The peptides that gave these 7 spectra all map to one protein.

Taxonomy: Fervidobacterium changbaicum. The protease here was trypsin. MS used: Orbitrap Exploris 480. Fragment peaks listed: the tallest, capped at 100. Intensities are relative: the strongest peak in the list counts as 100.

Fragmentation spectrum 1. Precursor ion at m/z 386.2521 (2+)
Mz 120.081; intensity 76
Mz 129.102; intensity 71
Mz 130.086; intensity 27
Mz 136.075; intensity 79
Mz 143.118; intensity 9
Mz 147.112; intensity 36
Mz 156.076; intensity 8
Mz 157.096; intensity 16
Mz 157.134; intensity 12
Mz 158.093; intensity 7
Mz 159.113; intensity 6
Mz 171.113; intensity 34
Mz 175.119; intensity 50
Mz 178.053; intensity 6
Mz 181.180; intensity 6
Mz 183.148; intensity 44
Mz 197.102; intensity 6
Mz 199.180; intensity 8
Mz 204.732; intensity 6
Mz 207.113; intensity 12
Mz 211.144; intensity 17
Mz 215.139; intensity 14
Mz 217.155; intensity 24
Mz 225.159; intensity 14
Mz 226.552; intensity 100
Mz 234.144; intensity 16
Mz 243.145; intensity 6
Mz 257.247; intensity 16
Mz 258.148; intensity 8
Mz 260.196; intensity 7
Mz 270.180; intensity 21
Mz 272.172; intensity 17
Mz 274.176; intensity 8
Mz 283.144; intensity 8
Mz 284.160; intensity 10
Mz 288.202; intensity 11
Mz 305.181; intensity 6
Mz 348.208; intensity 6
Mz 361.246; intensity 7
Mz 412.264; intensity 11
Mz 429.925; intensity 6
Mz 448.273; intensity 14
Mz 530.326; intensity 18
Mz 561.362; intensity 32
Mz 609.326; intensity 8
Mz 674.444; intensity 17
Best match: PIISTLK - almost certain, 99%
Fragment assignments:
  147.112 y1
  260.196 y2
  361.246 y3
  448.273 y4
  561.362 y5
  674.444 y6
  211.144 b2
  129.102 y1-18
  130.086 y1-17
  183.148 a2

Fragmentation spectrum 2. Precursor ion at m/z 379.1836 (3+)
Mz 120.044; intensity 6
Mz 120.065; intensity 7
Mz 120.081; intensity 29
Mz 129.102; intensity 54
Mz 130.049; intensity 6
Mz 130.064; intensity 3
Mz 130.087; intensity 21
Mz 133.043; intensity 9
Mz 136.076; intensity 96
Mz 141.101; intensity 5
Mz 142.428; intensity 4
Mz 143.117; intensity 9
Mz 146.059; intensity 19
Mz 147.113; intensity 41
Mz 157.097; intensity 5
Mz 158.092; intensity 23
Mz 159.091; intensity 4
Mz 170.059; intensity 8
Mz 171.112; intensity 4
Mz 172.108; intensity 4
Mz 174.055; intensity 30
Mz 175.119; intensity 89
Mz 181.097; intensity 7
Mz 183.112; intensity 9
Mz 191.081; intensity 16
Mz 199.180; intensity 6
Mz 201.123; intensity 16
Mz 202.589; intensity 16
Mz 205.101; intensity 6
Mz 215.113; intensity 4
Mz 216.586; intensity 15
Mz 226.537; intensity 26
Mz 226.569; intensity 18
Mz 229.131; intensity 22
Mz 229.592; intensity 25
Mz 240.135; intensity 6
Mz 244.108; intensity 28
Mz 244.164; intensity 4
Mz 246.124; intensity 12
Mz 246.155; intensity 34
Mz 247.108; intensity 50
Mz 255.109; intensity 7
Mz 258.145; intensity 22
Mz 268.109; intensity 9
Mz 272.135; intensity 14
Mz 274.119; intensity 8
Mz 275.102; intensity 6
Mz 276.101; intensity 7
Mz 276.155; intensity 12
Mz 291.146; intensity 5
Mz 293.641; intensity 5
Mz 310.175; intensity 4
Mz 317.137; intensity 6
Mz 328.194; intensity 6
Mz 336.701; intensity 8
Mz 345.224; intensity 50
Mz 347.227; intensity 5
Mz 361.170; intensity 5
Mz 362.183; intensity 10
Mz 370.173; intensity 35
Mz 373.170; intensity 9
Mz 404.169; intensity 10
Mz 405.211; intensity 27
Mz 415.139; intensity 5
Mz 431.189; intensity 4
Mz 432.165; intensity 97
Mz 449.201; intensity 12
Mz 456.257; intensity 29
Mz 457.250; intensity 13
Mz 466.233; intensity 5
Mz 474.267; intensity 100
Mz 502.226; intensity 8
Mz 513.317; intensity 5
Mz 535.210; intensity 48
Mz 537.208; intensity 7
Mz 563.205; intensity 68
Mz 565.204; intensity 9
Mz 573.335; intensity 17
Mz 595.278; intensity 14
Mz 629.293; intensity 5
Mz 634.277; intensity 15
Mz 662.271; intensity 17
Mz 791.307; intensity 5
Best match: DRC[Carbamidomethyl]MVEVAR - almost certain, 99%
Fragment assignments:
  175.119 y1
  246.155 y2
  345.224 y3
  474.267 y4
  573.335 y5
  272.135 b2
  432.165 b3
  216.586 b3(2+)
  563.205 b4
  662.271 b5
  158.092 y1-17
  229.131 y2-17
  328.194 y3-17
  456.257 y4-18
  255.109 b2-17
  415.139 b3-17
  404.169 a3
  535.210 a4
  634.277 a5
  133.043 imm. C(cam)

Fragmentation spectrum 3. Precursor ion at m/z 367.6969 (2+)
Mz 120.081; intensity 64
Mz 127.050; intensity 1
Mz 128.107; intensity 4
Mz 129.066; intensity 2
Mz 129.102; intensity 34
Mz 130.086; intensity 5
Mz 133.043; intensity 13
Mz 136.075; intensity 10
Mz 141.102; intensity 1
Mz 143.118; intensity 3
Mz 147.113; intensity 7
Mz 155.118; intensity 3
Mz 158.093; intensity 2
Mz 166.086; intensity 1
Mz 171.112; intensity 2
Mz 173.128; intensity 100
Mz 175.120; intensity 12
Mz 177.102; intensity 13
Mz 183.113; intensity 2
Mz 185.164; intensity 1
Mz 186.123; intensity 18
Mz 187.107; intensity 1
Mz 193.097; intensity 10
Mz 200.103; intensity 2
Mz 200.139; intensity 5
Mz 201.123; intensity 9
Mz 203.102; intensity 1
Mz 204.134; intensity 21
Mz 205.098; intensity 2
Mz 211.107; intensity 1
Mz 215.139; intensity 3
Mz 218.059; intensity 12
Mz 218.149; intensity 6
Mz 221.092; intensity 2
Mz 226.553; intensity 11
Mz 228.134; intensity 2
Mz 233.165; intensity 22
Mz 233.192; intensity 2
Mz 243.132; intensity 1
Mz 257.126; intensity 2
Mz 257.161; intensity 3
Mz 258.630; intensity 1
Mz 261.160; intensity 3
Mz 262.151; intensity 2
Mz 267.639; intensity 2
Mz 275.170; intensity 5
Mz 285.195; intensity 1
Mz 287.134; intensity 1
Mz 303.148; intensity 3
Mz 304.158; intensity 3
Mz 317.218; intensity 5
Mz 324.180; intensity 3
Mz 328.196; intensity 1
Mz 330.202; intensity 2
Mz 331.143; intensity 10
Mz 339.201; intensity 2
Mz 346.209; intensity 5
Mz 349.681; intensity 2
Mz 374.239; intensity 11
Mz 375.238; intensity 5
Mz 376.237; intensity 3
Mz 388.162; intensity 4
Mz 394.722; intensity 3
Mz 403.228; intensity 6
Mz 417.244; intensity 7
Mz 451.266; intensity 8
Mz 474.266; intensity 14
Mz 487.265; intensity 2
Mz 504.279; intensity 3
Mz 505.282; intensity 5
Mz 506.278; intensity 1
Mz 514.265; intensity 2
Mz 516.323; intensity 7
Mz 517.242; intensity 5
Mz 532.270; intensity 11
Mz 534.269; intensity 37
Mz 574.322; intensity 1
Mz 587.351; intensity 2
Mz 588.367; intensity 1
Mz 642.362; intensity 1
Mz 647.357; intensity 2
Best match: SLC[Carbamidomethyl]GLGK - almost certain, 99%
Fragment assignments:
  147.113 y1
  204.134 y2
  317.218 y3
  374.239 y4
  534.269 y5
  267.639 y5(2+)
  647.357 y6
  324.180 y6(2+)
  201.123 b2
  129.102 y1-18
  130.086 y1-17
  186.123 y2-18
  187.107 y2-17
  517.242 y5-17
  183.113 b2-18
  173.128 a2
  228.134 internal GLG
  331.143 internal LC[Carbamidomethyl]G
  388.162 internal C[Carbamidomethyl]GLG
  133.043 imm. C(cam)

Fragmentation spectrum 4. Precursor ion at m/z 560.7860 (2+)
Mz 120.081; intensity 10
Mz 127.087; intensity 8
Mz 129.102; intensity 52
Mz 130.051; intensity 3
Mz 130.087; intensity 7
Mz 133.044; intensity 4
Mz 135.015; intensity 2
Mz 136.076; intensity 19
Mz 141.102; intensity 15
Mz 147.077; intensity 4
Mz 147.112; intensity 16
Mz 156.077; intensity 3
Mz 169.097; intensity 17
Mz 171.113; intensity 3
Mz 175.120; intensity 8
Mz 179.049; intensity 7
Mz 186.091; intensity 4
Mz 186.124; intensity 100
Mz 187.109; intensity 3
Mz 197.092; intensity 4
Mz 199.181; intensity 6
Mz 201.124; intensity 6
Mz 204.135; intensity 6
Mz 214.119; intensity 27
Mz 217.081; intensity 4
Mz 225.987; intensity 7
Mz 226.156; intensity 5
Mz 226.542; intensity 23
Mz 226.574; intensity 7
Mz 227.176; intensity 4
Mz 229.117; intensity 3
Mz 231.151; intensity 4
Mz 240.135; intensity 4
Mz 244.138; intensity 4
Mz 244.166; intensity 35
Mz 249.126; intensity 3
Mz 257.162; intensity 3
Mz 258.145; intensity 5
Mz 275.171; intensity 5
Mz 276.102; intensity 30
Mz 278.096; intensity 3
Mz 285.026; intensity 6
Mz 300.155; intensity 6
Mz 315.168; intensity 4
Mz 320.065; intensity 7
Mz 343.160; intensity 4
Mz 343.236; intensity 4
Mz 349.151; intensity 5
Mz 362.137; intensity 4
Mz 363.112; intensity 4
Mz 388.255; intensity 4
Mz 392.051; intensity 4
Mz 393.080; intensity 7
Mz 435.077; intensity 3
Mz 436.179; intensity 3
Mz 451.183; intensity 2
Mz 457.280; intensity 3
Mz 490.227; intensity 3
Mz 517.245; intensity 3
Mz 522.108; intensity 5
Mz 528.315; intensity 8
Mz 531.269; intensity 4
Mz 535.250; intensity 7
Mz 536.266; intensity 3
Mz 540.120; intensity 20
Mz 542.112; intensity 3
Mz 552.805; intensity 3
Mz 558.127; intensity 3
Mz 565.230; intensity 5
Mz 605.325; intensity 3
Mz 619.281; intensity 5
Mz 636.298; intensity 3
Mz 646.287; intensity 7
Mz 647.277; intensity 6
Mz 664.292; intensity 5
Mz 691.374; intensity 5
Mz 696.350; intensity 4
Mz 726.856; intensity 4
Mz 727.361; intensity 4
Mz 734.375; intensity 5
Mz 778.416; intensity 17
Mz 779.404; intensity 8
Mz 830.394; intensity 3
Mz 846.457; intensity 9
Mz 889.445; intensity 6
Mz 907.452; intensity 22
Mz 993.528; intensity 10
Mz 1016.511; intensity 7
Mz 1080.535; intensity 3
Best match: NVESYANVPK - almost certain, 99%
Fragment assignments:
  147.112 y1
  244.166 y2
  343.236 y3
  457.280 y4
  528.315 y5
  691.374 y6
  778.416 y7
  907.452 y8
  214.119 b2
  343.160 b3
  664.292 b6
  129.102 y1-18
  130.087 y1-17
  226.156 y2-18
  889.445 y8-18
  197.092 b2-17
  646.287 b6-18
  647.277 b6-17
  186.124 a2
  315.168 a3
  636.298 a6
  349.151 internal YAN
  451.183 internal ESYA
  136.076 imm. Y

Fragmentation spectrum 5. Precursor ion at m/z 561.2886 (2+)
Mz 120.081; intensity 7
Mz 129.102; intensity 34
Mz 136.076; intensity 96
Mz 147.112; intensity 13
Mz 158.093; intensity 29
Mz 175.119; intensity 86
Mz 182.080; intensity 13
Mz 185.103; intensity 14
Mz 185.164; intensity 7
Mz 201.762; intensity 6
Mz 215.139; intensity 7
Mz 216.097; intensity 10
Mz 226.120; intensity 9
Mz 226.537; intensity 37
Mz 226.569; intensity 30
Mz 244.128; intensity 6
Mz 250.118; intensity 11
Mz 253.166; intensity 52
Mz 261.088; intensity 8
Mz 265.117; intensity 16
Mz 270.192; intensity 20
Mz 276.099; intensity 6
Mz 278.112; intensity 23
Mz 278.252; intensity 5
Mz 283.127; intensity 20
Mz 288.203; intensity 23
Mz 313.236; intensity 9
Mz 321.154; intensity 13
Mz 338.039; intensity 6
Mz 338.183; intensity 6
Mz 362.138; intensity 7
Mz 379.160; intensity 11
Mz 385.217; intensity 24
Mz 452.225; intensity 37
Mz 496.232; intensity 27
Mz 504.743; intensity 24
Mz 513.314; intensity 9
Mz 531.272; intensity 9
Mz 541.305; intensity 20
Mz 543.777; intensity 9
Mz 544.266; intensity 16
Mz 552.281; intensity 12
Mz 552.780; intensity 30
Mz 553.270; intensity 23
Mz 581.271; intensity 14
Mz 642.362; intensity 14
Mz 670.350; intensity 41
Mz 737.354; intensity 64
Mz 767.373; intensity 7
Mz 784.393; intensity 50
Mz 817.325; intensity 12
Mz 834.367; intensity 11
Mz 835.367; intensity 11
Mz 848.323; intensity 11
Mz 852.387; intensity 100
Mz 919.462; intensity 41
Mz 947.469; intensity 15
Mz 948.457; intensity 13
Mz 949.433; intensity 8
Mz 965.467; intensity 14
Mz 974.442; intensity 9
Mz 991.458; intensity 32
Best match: IRDGVENYR - almost certain, 99%
Fragment assignments:
  175.119 y1
  338.183 y2
  452.225 y3
  581.271 y4
  737.354 y6
  852.387 y7
  504.743 y8(2+)
  270.192 b2
  385.217 b3
  541.305 b5
  670.350 b6
  784.393 b7
  947.469 b8
  158.093 y1-17
  321.154 y2-17
  834.367 y7-18
  835.367 y7-17
  991.458 y8-17
  496.232 y8-17(2+)
  253.166 b2-17
  767.373 b7-17
  513.314 a5
  919.462 a8
  552.281 prec-18(2+)
  552.780 prec-17(2+)
  250.118 internal NY-28
  278.112 internal NY
  136.076 imm. Y

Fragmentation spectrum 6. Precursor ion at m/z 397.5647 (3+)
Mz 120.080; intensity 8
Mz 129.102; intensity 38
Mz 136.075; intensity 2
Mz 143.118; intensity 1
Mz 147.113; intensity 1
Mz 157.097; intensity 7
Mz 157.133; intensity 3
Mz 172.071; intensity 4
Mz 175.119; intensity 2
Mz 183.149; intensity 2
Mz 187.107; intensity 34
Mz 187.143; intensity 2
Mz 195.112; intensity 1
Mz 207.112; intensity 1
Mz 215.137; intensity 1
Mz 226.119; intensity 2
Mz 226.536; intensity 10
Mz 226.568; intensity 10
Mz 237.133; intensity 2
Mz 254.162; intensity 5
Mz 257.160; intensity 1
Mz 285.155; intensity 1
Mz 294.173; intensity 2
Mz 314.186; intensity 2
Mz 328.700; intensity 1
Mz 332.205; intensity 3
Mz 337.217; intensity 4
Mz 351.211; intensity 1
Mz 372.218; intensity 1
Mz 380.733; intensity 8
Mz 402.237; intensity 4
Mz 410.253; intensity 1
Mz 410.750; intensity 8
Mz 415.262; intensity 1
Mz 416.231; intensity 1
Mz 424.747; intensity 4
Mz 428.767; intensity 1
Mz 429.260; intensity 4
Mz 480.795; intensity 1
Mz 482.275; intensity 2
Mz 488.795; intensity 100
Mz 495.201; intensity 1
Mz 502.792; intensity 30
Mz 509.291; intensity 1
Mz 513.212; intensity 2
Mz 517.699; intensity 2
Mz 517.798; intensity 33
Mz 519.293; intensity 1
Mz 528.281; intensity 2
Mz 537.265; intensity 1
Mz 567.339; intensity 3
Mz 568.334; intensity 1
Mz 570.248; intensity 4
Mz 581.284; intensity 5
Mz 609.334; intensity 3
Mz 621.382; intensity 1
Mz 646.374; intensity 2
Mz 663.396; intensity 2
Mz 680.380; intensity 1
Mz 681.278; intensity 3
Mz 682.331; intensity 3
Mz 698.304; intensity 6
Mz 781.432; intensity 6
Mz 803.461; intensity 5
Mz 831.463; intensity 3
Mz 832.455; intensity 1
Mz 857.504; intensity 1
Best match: GVPRPRPPFPA - almost certain, 99%
Fragment assignments:
  187.107 y2
  528.281 y5
  781.432 y7
  517.798 y9(2+)
  567.339 y10(2+)
  157.097 b2
  410.253 b4
  663.396 b6
  332.205 b6(2+)
  380.733 b7(2+)
  857.504 b8
  429.260 b8(2+)
  502.792 b9(2+)
  509.291 y9-17(2+)
  646.374 b6-17
  372.218 b7-17(2+)
  129.102 a2
  195.112 internal PP
  254.162 internal PR
  351.211 internal PRP
  120.080 imm. F

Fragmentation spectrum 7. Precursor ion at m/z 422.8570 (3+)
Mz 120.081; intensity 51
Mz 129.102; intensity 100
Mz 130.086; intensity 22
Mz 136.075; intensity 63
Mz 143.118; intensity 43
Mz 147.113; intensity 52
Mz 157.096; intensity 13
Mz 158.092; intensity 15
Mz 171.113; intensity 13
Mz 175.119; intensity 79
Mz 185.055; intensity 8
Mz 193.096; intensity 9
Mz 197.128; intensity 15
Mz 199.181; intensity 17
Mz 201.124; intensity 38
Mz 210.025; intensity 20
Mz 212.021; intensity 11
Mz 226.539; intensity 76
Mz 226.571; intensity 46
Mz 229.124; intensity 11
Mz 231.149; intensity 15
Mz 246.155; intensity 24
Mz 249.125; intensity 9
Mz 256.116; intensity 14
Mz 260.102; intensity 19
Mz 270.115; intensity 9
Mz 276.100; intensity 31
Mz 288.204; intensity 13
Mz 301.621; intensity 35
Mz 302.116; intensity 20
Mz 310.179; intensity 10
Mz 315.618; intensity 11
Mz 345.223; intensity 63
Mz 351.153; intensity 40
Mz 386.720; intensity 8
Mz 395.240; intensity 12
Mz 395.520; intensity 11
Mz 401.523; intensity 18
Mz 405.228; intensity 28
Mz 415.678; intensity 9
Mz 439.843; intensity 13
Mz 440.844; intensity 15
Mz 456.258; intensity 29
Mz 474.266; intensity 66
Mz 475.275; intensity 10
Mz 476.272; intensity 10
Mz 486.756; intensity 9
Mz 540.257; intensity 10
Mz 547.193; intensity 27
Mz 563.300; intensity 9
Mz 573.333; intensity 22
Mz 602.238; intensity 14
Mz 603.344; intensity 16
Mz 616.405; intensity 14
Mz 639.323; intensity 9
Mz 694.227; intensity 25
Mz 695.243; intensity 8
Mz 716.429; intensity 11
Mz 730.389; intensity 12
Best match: DDRC[Carbamidomethyl]M[Oxidation]VEVAR - almost certain, 99%
Fragment assignments:
  175.119 y1
  246.155 y2
  345.223 y3
  474.266 y4
  573.333 y5
  547.193 b4
  694.227 b5
  158.092 y1-17
  456.258 y4-18
  229.124 y4-17(2+)
  401.523 prec-64(3+)

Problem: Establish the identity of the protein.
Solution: 4Fe-4S dicluster domain-containing protein (CBS1_01715, A0ABX5QUE9).

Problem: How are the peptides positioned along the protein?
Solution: GVPRPRPPFPA (326-336), NVESYANVPK (349-358), IRDGVENYR (360-368), DDRCMVEVAR (462-471), DRCMVEVAR (463-471), SLCGLGK (526-532), PIISTLK (537-543).

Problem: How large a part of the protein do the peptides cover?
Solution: In residues: 54 of 624, or 9%.